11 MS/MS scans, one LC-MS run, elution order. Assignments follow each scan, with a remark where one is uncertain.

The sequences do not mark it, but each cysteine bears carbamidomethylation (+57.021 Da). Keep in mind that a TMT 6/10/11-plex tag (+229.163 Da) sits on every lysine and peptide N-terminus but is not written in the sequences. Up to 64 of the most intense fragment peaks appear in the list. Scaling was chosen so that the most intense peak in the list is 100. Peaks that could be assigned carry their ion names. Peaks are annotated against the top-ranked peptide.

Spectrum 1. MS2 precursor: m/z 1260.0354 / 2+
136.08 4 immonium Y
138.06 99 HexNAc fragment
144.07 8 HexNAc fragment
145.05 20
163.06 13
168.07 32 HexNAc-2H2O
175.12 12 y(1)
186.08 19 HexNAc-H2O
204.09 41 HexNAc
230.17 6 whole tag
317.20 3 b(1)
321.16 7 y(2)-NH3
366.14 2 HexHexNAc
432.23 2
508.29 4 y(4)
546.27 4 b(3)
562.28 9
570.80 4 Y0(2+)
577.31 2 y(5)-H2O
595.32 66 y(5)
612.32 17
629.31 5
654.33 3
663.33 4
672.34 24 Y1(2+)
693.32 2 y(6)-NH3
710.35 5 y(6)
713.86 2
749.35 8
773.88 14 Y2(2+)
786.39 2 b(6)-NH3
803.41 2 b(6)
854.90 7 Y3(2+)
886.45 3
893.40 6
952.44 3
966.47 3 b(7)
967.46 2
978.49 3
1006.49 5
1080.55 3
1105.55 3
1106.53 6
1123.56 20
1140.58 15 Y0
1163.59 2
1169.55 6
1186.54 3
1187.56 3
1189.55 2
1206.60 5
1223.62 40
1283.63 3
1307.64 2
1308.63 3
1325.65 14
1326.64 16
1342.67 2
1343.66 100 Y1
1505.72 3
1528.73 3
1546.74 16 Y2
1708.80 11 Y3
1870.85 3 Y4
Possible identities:
1. SN(+1378.48)DSGIYR (90%)
Mass error: +1.3 ppm
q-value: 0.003

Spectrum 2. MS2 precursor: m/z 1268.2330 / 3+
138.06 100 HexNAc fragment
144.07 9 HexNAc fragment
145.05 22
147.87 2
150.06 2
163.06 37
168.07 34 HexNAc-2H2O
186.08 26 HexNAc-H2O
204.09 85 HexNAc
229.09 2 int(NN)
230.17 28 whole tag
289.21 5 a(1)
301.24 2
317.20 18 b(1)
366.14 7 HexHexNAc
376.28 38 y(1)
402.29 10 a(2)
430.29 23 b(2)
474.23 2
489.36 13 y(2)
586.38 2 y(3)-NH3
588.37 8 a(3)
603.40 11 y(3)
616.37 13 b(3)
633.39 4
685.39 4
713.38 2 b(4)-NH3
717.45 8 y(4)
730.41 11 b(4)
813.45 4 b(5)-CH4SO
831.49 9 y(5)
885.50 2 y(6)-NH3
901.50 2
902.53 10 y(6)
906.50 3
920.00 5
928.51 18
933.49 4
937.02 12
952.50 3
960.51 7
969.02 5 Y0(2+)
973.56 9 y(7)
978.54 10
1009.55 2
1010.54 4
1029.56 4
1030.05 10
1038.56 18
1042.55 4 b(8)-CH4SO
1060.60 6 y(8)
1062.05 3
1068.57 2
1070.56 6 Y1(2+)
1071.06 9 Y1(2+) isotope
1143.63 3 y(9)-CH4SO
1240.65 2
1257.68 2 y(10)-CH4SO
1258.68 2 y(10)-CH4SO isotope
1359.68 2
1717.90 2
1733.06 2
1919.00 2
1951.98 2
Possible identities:
1. SLWN(+1864.63)M(+15.99)SAANNNIK as its M+1 isotope (90%)
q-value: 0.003

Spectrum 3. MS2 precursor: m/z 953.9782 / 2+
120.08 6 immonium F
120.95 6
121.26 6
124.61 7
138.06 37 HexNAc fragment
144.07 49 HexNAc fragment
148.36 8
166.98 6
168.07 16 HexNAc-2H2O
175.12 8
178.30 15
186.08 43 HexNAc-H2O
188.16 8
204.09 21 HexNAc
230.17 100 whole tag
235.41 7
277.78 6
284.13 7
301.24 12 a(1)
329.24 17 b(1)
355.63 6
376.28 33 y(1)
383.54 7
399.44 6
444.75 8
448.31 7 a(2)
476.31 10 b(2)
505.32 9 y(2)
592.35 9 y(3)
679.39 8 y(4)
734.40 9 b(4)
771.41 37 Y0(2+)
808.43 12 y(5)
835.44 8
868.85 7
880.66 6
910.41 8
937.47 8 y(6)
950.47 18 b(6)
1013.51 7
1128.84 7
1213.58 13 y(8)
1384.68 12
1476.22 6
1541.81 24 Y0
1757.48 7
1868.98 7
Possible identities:
1. VFEEESSEK with O-linked sugar of composition HexNAc1Hex1 (+365.132 Da) (unlocalised) (90%)

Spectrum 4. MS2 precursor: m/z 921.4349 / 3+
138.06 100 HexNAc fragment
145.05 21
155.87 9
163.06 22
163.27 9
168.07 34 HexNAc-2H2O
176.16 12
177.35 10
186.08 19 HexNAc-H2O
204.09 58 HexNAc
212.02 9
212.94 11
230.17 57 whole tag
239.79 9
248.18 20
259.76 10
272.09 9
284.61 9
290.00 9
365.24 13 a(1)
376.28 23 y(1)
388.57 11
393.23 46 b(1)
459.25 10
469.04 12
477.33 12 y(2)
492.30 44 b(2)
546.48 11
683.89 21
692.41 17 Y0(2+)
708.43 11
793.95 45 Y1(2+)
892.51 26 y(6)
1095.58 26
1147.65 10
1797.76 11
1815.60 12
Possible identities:
1. YVPFN(+1378.48)GTK (90%)
Mass error: +3.9 ppm
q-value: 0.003

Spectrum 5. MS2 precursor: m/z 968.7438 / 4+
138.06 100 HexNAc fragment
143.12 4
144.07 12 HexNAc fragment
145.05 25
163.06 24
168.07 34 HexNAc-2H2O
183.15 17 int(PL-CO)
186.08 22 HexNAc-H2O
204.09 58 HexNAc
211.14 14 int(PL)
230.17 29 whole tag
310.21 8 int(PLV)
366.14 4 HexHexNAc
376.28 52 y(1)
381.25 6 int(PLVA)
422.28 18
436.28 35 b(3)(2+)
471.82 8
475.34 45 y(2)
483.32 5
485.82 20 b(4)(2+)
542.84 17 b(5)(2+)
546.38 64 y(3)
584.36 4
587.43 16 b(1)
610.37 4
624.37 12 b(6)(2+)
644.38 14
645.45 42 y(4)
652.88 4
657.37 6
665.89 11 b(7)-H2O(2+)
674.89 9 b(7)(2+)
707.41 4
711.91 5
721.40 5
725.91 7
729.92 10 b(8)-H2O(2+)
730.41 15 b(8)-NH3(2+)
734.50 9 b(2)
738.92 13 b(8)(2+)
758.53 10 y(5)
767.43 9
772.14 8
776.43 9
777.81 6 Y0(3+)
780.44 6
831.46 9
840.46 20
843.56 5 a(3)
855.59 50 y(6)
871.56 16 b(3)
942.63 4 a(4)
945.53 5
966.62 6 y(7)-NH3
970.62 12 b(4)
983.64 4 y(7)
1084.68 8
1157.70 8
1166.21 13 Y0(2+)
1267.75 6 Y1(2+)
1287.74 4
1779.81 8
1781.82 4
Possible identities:
1. KFHVN(+1540.53)YTQPLVAVK (90%)
Mass error: +2.4 ppm
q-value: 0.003

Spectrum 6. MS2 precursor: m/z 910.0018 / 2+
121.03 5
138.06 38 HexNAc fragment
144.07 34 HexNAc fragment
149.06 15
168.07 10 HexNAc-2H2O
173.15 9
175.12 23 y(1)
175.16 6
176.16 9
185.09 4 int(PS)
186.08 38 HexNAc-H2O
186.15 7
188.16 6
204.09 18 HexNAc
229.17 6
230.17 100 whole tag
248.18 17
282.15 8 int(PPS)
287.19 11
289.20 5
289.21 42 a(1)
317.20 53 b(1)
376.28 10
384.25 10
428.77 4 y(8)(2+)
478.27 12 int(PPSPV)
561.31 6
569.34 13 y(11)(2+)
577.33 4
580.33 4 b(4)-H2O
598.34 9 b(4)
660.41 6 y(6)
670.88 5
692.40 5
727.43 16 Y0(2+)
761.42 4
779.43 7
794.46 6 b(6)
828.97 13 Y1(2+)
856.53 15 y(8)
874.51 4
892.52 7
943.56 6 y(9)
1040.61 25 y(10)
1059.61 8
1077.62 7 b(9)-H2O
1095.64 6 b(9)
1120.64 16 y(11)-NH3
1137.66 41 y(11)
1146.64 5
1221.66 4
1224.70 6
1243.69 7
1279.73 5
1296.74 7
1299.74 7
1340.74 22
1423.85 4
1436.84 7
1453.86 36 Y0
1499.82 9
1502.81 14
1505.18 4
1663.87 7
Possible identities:
1. SPPSPVTLSIAR with O-linked sugar of composition HexNAc1Hex1 (+365.132 Da); the site is not settled (90%)

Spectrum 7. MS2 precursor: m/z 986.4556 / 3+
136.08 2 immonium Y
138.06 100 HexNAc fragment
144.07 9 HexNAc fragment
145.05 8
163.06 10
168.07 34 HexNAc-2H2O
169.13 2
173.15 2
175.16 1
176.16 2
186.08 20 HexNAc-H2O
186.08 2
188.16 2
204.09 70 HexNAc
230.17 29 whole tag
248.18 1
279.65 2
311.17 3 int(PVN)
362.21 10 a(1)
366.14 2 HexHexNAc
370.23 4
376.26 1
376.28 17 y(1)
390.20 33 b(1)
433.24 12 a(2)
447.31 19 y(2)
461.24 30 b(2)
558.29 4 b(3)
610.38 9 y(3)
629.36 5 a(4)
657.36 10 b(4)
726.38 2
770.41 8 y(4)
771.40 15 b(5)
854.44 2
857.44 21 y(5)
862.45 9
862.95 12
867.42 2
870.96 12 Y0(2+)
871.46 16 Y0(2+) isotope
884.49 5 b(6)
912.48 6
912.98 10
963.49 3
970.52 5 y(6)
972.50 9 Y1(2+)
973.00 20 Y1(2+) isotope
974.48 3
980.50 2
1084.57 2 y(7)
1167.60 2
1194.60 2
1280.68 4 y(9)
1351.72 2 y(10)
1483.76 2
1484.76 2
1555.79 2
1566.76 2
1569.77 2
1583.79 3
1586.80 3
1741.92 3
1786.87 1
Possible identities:
1. CAPVN(+1216.42)ISCYAK (90%)
Mass error: +3.9 ppm
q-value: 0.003

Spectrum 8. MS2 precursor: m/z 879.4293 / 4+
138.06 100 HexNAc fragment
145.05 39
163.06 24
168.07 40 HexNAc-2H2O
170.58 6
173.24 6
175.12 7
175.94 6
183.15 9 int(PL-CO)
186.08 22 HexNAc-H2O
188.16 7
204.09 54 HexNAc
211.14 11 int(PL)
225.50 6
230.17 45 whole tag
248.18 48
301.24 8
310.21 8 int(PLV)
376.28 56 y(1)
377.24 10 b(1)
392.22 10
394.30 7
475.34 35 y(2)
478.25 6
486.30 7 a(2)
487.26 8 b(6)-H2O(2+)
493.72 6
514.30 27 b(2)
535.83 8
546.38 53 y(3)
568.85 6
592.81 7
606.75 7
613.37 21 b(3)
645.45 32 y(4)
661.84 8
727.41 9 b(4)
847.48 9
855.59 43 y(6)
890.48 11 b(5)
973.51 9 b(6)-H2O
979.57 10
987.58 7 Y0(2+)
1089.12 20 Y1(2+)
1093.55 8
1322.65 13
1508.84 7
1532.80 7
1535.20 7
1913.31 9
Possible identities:
1. FHVN(+1540.53)YTQPLVAVK (90%)
Mass error: +2.6 ppm
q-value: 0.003

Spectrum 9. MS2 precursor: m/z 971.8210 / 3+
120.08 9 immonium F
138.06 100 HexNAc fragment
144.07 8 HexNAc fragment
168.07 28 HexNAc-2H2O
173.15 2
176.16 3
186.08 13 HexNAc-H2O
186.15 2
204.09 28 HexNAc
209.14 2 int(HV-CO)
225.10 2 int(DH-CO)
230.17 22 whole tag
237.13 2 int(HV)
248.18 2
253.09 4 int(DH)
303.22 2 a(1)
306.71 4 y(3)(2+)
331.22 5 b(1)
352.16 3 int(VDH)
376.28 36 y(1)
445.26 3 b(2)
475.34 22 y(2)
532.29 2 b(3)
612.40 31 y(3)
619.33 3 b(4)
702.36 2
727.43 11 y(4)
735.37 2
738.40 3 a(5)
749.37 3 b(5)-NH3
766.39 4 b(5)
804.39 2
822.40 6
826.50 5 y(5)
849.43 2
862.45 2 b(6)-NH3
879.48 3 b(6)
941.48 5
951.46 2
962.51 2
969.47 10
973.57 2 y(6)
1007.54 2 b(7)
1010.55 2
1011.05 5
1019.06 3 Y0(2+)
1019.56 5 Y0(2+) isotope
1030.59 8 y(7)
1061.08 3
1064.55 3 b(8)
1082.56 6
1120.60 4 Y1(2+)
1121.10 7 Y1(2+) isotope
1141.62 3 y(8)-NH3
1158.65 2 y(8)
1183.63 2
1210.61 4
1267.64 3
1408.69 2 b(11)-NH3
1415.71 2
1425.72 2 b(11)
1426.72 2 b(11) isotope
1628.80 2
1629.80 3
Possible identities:
1. TNSSFIQGFVDHVK, glycosylated (about 876 Da of glycan, composition uncertain) (90%)

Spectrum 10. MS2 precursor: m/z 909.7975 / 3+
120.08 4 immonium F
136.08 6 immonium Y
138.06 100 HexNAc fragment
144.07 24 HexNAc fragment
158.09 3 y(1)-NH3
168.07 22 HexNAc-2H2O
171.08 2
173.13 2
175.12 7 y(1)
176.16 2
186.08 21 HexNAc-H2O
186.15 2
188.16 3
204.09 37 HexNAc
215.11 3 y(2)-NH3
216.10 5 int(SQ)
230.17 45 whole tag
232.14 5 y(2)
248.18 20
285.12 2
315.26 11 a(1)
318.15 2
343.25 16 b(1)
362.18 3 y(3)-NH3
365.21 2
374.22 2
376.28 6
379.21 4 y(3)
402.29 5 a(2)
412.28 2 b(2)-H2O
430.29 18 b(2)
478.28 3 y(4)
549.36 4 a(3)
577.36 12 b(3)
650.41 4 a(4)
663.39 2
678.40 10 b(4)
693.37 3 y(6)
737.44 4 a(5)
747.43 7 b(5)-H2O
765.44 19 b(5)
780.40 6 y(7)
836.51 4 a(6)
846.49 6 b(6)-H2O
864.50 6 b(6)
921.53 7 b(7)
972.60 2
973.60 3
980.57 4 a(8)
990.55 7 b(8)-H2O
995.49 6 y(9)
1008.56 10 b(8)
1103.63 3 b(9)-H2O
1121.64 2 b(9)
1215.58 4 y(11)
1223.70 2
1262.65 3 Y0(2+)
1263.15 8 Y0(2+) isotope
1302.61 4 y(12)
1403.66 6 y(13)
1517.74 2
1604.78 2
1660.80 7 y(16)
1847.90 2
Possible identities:
1. LSFTSVGSITSGYSQSSQVFGR with O-linked sugar of composition HexNAc1 (+203.079 Da); the site is not settled (90%)

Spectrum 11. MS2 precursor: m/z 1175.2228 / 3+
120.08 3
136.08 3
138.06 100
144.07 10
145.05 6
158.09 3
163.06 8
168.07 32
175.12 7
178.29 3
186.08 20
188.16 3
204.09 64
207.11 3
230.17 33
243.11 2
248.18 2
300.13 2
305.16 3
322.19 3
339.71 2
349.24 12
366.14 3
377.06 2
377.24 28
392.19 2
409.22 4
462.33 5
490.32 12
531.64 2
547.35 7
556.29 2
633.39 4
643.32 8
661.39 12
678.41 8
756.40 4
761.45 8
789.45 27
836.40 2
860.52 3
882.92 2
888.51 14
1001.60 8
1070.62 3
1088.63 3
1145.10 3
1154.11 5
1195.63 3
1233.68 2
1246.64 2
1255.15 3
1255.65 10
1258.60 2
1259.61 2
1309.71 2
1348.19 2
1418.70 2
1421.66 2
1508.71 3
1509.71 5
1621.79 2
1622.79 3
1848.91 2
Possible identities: unassigned

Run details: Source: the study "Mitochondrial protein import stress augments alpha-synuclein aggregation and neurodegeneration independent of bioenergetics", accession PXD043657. organism=Mus musculus. Sample conditions: material: spinal cord, Triton X-100 insoluble fraction; extract: 0.5% Triton X-100 insoluble fraction. Proteins were cut into peptides with trypsin. The instrument used was Orbitrap Fusion Lumos.